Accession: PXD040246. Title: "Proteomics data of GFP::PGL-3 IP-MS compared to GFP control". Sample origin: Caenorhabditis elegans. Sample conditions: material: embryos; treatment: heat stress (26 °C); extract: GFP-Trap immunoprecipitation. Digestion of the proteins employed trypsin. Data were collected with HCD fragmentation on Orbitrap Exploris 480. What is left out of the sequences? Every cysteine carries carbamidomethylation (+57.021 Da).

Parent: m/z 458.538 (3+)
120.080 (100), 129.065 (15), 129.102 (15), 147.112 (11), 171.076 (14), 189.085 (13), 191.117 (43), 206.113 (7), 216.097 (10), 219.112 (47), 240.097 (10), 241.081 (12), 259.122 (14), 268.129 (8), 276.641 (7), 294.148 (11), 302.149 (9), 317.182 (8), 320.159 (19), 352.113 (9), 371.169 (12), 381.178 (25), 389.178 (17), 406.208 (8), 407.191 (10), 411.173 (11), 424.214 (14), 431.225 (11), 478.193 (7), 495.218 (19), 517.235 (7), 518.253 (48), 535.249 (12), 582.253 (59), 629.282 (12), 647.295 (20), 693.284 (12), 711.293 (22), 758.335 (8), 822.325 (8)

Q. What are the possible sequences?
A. FATSQQESNSM(ox)K
Est. probability: 99%

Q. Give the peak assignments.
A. 120.080 is Imm-F; 129.102 is y(1)-H2O; 147.112 is y(1); 171.076 is internal-TS-H2O; 189.085 is internal-TS; 191.117 is a(2); 216.097 is internal-SQ; 219.112 is b(2); 294.148 is y(2); 302.149 is b(3)-H2O; 317.182 is y(3)-CH4SO; 320.159 is b(3); 381.178 is y(3); 389.178 is b(4)-H2O; 407.191 is b(4); 411.173 is y(7)-H2O 2+; 431.225 is y(4)-CH4SO; 478.193 is y(4)-NH3; 495.218 is y(4); 517.235 is b(5)-H2O; 518.253 is y(5)-CH4SO; 535.249 is b(5); 582.253 is y(5); 647.295 is y(6)-CH4SO; 693.284 is y(6)-H2O; 711.293 is y(6); 822.325 is y(7)-NH3